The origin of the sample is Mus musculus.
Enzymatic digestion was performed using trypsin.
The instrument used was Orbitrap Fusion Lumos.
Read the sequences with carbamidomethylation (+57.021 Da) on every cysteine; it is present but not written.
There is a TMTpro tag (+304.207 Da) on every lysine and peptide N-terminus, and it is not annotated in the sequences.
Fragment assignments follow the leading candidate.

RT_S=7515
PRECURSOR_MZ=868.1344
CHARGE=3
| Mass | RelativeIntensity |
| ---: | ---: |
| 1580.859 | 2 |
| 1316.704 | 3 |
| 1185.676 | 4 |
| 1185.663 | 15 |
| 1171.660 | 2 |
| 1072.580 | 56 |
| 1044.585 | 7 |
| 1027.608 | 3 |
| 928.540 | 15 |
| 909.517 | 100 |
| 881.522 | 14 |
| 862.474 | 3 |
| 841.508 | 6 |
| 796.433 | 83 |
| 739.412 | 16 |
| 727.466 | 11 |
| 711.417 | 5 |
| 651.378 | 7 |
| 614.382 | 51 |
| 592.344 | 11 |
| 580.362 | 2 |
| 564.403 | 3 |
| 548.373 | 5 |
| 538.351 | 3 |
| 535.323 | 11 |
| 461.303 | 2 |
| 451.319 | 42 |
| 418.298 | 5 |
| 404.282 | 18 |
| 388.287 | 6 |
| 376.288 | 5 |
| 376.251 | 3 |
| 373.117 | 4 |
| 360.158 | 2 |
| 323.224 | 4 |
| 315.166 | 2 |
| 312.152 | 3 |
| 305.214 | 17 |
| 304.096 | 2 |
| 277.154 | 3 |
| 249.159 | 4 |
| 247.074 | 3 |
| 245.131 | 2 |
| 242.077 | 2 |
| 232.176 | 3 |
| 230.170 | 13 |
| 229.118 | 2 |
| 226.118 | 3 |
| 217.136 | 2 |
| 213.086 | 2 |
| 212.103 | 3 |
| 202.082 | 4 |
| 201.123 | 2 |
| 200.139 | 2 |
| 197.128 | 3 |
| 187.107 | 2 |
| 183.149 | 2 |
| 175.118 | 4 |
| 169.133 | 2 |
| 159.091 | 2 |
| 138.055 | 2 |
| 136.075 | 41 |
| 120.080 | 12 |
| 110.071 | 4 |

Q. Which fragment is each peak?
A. 451.319 is y(1), 614.382 is y(2), 727.466 is y(3), 841.508 is y(4), 928.540 is y(5), 1027.608 is y(6), 1171.660 is y(8), 404.282 is b(1), 535.323 is b(2), 592.344 is b(3), 739.412 is b(4), 796.433 is b(5), 909.517 is b(6), 1072.580 is b(7), 1185.663 is b(8), 1316.704 is b(9), 376.288 is a(1), 711.417 is a(4), 881.522 is a(6), 1044.585 is a(7), 187.107 is int(SV), 202.082 is int(SN), 217.136 is int(LM-CO), 245.131 is int(LM), 247.074 is int(MD), 249.159 is int(LY-CO), 277.154 is int(LY), 304.096 is int(MDG), 315.166 is int(SNI), 360.158 is int(LMD), 120.080 is Imm-F, 136.075 is Imm-Y, 305.214 is cleaved tag

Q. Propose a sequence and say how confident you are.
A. VMGFGLYLMDGSVSNIYK, 99%

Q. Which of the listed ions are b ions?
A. b1, b2, b3, b4, b5, b6, b7, b8 and b9.

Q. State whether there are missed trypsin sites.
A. None present.

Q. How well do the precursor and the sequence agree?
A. Against the calculated m/z of 868.1350, the error is -0.7 ppm.